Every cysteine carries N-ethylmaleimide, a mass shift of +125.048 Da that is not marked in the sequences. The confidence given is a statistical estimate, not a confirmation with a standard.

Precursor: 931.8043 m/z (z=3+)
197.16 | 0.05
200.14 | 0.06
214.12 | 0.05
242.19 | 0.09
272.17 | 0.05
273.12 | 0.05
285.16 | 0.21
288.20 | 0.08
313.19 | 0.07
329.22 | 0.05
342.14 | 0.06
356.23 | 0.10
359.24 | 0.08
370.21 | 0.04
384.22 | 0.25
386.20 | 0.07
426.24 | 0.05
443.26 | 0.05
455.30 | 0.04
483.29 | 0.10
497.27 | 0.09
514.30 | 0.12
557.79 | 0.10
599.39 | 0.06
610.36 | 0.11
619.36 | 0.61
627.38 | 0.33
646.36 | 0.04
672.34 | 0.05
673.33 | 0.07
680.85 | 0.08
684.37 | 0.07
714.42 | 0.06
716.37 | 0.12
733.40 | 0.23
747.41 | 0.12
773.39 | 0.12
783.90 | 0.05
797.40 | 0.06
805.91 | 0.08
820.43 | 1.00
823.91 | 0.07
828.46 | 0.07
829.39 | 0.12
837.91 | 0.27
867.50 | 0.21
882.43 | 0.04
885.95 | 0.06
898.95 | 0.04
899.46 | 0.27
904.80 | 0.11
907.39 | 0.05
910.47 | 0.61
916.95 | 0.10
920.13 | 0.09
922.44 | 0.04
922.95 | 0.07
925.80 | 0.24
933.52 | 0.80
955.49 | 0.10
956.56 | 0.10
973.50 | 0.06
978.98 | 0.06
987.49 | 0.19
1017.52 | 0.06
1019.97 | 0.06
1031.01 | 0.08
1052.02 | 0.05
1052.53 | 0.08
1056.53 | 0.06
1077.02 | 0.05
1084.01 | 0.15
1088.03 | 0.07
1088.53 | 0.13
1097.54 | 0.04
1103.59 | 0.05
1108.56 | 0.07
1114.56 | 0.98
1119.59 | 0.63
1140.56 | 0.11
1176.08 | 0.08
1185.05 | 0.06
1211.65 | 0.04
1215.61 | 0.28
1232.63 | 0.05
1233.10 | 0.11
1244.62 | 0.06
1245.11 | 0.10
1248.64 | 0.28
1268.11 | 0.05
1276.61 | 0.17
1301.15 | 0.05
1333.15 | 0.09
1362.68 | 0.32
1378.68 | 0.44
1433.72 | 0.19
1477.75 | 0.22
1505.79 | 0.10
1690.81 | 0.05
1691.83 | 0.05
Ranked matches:
- KLSNAISNKM(+15.99)EQANEWLSNPYALR [99%]
Formula: C121H193N35O39S; Theoretical neutral mass: 2792.3916 Da; Precursor mass error: -0.2 ppm; Bond coverage: 20 of 23; Protein: Vinculin (Vinc, O46037); Location: 267-290; Organism: Drosophila melanogaster
Ions assigned: 820.43 -> y(7) | 933.52 -> y(8) | 1119.59 -> y(9) | 910.47 -> prec-CH4SO+++ | 619.36 -> y(5) | 627.38 -> b(6) | 1362.68 -> y(11) | 1248.64 -> y(10) | 1215.61 -> b(11)-NH3 | 837.91 -> b(15)++ | 925.80 -> prec-H2O+++ | 733.40 -> y(6) | 987.49 -> b(17)++ | 1433.72 -> y(12) | 1276.61 -> y(22)++ | 1084.01 -> y(18)++ | 1088.53 -> b(19)++ isotope | 773.39 -> b(14)++ | 829.39 -> b(15)-NH3++ | 716.37 -> b(13)++ | 514.30 -> b(5) | 610.36 -> b(6)-NH3 | 1233.10 -> y(21)++ | 1140.56 -> y(19)++ | 1245.11 -> y(22)-CH4SO++ isotope | 242.19 -> b(2) | 497.27 -> b(5)-NH3 | 1333.15 -> y(23)++ | 288.20 -> y(2) | 359.24 -> y(3) | 1031.01 -> b(18)++ | 1176.08 -> y(20)++ | 680.85 -> b(12)++ | 673.33 -> y(11)-NH3++ | 386.20 -> LSNA internal | 1088.03 -> b(19)++ | 1108.56 -> y(19)-CH4SO++ | 828.46 -> b(8) | 922.95 -> b(16)-NH3++ isotope | 714.42 -> b(7) | 599.39 -> a(6) | 1244.62 -> y(22)-CH4SO++ | 978.98 -> b(17)-NH3++ | 329.22 -> b(3) | 1691.83 -> y(14) isotope | 1052.02 -> y(18)-CH4SO++ | 1301.15 -> y(23)-CH4SO++ | 443.26 -> b(4) | 672.34 -> b(12)-NH3++ | 273.12 -> SNA internal | 1232.63 -> b(11) | 1268.11 -> y(22)-NH3++ | 1103.59 -> b(10) | 426.24 -> b(4)-NH3 | 1690.81 -> y(14) | 922.44 -> b(16)-NH3++
Likely co-fragmented peptide: GINVVYTPPQSFQSAPR [z=2] - 272.17 -> y(2) | 285.16 -> b(3) | 384.22 -> b(4) | 483.29 -> b(5) | 646.36 -> b(6) | 747.41 -> b(7) | 1017.52 -> y(9) | 1114.56 -> y(10) | 1378.68 -> y(12) | 1477.75 -> y(13)

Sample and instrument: The sample is from Drosophila melanogaster. The sample: strain: S2R+; material: cells; genotype: control knockdown (lacZ dsRNA). The protease here was trypsin. Tandem mass spectra were obtained on Q Exactive Plus by means of HCD fragmentation.